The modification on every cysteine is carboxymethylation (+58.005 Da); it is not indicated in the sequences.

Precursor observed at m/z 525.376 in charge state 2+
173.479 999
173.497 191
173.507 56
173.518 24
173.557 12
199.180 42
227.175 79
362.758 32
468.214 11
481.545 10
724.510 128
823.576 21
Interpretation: ILVPLILLR, 90%
Mods: none
Formula: C52H96N12O10
Calculated monoisotopic mass: 1048.7372 Da
Explained intensity: 19%
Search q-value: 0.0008
Order taken from the database: P4-R9
Fragment assignments:
a2	199.180
b2	227.175
y6 2+	362.758
y6	724.510
y7	823.576

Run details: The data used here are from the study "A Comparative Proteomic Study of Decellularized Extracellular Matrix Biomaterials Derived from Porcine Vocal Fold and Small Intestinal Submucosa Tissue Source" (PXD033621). The analysed material came from Sus scrofa. The sample: material: vocal fold; treatment: native (not decellularized). Digestion: trypsin. Measurements were performed with Orbitrap Fusion as the instrument.